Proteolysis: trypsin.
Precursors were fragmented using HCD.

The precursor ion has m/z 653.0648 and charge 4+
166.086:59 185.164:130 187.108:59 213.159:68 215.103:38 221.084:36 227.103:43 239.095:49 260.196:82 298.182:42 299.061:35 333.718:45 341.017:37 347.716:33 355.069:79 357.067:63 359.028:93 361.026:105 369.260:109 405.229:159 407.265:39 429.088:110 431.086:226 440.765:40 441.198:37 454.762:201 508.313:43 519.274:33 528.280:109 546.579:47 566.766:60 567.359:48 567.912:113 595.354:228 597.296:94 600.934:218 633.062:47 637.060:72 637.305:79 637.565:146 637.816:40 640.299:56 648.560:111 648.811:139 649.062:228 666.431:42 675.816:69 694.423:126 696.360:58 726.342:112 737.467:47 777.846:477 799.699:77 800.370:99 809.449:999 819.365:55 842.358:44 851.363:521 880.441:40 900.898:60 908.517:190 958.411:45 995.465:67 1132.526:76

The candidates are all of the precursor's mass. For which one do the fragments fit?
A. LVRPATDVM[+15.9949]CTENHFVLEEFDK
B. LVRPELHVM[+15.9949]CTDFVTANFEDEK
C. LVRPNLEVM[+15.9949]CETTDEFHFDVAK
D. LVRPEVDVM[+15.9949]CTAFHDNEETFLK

Option: D; peptide: LVRPEVDVM[+15.9949]CTAFHDNEETFLK. A count of matched b and y ions gives 3 for A, 5 for B, 3 for C and 28 for D.

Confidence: 0.99
What each peak is: 185.164 is a2, 187.108 is int VD-CO, 213.159 is b2, 215.103 is int VD, 227.103 is int PE, 260.196 is y2, 298.182 is b5++, 347.716 is b6++, 369.260 is b3, 405.229 is b7++, 407.265 is y3, 441.198 is int PEVD, 454.762 is b8++, 508.313 is y4, 519.274 is b9-H2O++, 528.280 is b9++, 566.766 is y9++, 567.359 is a5, 567.912 is y14+++, 595.354 is b5, 600.934 is y15+++, 637.060 is p-CH4SO++++, 637.305 is p-CH4SO++++ 13C, 640.299 is y10++, 648.560 is p-H2O++++, 648.811 is p-NH3++++, 649.062 is p-NH3++++ 13C, 666.431 is a6, 675.816 is y11++, 694.423 is b6, 726.342 is y12++, 777.846 is y13++, 799.699 is y20+++, 809.449 is b7, 819.365 is y14-CH4SO++, 842.358 is y14-H2O++, 851.363 is y14++, 880.441 is y7, 900.898 is y15++, 908.517 is b8, 958.411 is y16++, 995.465 is y8, 1132.526 is y9